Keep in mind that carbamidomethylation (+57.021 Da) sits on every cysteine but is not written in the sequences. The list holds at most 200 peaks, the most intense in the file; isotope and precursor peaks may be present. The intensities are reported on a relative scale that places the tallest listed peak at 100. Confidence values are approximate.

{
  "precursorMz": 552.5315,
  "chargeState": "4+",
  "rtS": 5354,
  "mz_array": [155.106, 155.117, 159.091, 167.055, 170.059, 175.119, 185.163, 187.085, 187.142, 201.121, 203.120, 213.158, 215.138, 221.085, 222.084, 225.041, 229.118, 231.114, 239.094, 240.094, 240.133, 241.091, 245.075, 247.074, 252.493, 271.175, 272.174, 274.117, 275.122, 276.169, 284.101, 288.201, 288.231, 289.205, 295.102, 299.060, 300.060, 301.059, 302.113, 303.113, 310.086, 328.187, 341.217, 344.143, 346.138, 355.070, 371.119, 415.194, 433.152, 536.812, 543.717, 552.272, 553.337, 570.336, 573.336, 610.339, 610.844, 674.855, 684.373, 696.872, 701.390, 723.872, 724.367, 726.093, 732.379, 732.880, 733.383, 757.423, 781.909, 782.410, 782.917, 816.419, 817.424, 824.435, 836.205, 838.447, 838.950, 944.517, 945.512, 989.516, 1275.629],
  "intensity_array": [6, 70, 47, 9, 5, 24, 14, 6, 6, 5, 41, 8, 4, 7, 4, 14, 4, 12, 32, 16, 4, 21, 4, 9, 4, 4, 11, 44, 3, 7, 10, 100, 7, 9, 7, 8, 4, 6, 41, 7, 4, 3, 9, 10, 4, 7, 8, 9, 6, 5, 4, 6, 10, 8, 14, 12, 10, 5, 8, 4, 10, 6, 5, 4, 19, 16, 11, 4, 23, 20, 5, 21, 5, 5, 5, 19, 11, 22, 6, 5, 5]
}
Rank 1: VMDWLVDEFKKDQGIDLR, 99%
Modifications: none; Molecular formula: C99H155N25O30S; Calculated monoisotopic mass: 2206.1092 Da; Error: -5.6 ppm; From protein: Chaperone protein DnaK (dnaK, A0A0K2GDF1); Residues: 231-248; Organism: Nitrospira moscoviensis; Neutral mass: 2206.097 Da; Stretches of unproven order: V1-M2, G14-D16
Peak labels: {"175.119": "y1+", "288.201": "y2+", "573.336": "y5+", "701.390": "y6+", "816.419": "y7+", "944.517": "y8+", "536.812": "y9++", "610.339": "y10++", "674.855": "y11++", "732.379": "y12++", "781.909": "y13++", "838.447": "y14++", "231.114": "b2+", "346.138": "b3+", "271.175": "y2-NH3+", "684.373": "y6-NH3+", "723.872": "y12-NH3++", "203.120": "a2+", "185.163": "LV-CO internal", "201.121": "ID-CO internal", "213.158": "LV internal", "229.118": "ID internal", "245.075": "DE internal", "247.074": "MD internal", "274.117": "DW-CO internal", "276.169": "FK internal", "302.113": "DW internal", "328.187": "LVD internal", "344.143": "VDE internal", "415.194": "DWL internal", "433.152": "MDW internal", "159.091": "imm(W)", "275.122": "DW-CO internal iso1", "289.205": "y2+ iso1", "303.113": "DW internal iso1", "610.844": "y10++ iso1", "724.367": "y12-NH3++ iso1", "732.880": "y12++ iso1", "733.383": "y12++ iso2", "782.410": "y13++ iso1", "782.917": "y13++ iso2", "817.424": "y7+ iso1", "838.950": "y14++ iso1"}

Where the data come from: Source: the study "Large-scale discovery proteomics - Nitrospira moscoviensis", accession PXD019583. The sample derives from Nitrospira moscoviensis. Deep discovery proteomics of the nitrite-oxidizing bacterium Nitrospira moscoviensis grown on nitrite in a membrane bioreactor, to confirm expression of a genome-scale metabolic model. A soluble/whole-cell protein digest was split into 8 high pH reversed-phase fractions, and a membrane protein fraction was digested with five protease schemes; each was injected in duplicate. Conditions of this sample: run type: fraction series; strain: M-1; genome: NZ_CP011801.1; material: cells; medium: NOB mineral salts medium with nitrite; setting: membrane bioreactor, steady state; extract: soluble protein fraction, high pH reversed-phase fractionated; fraction: high pH fraction 6. Digested with trypsin. MS/MS acquired on Q Exactive.